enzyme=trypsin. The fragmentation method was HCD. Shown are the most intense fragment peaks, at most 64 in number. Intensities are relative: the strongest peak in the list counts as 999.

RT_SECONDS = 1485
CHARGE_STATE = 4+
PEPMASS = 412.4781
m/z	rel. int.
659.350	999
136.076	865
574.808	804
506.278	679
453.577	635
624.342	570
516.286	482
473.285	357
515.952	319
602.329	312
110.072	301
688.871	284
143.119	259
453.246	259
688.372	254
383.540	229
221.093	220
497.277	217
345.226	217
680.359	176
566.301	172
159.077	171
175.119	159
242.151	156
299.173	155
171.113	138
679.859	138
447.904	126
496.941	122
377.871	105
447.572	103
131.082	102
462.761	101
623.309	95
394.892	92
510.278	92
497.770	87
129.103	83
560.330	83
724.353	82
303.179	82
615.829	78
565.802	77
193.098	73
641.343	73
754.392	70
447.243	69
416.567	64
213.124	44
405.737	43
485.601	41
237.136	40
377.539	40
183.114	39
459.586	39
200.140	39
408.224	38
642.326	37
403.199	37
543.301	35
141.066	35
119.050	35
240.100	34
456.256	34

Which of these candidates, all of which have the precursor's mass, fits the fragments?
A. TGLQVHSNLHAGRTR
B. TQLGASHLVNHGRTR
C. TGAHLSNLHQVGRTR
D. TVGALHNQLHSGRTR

Select A (TGLQVHSNLHAGRTR). Matched b and y ions by option: 13 for A, 4 for B, 4 for C and 2 for D.

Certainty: secure, 99%
What each peak is:
  110.072 immonium H
  131.082 a2
  141.066 b2-H2O
  143.119 internal GL-CO
  159.077 b2
  171.113 internal GL
  175.119 y1
  237.136 internal VH
  242.151 internal LQ
  299.173 internal GLQ
  383.540 y10(3+)
  405.737 y7(2+)
  408.224 precursor-NH3(4+)
  416.567 y11(3+)
  462.761 y8(2+)
  496.941 y13(3+)
  497.277 y9-H2O(2+)
  497.770 y9-NH3(2+)
  506.278 y9(2+)
  515.952 y14(3+)
  516.286 y14(3+) isotope
  543.301 y5-NH3
  560.330 y5
  565.802 y10-H2O(2+)
  566.301 y10-NH3(2+)
  574.808 y10(2+)
  615.829 y11-NH3(2+)
  624.342 y11(2+)
  679.859 y12-NH3(2+)
  680.359 y6-NH3
  688.372 y12(2+)
  688.871 y12(2+) isotope